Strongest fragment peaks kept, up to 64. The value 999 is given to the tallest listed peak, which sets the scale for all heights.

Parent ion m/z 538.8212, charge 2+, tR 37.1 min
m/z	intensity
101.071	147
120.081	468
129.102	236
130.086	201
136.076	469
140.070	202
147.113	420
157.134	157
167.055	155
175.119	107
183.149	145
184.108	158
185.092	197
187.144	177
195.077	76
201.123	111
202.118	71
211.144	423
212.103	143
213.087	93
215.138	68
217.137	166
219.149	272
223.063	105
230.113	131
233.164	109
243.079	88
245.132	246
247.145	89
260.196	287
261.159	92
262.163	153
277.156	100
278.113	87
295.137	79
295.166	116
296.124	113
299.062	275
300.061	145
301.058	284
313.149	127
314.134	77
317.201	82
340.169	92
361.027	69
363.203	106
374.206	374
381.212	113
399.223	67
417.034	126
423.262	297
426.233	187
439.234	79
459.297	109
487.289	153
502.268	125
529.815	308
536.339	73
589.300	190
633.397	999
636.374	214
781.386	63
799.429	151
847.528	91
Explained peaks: 147.11 y1 | 260.20 y2 | 423.26 y3 | 536.34 y4 | 633.40 y5 | 317.20 y5^2 | 847.53 y7 | 230.11 b2 | 129.10 y1-18 | 130.09 y1-17 | 212.10 b2-18 | 213.09 b2-17 | 313.15 b3-18 | 314.13 b3-17 | 426.23 b4-18 | 636.37 b6-18 | 799.43 b7-18 | 101.07 a1 | 202.12 a2 | 529.82 p-18^2 | 374.21 internal PLY | 487.29 internal IPLY | 136.08 imm Y
Putative peptide: QTTIPLYLK
P(correct): 0.99
Other possibilities: n/a
Mods: none
Elemental formula: C51H85N11O14
Calculated mass: 1075.6277 Da
Mass error: +0.1 ppm
Backbone bonds with an ion: 6 of 8
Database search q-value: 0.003
From protein: NADH-ubiquinone oxidoreductase chain 5 (MT-ND5, P03915)
Taxon: Homo sapiens
Neutral mass: 1075.628 Da

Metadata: Species: Homo sapiens. Recorded for this sample: strain: HCT116 (prey membrane proteins); material: streptavidin pull-down eluate; genotype: wild type F. nucleatum bait; treatment: bait: biotinylated F. nucleatum membrane proteins. Protease used: trypsin. Run on Q Exactive HF, fragmented with HCD.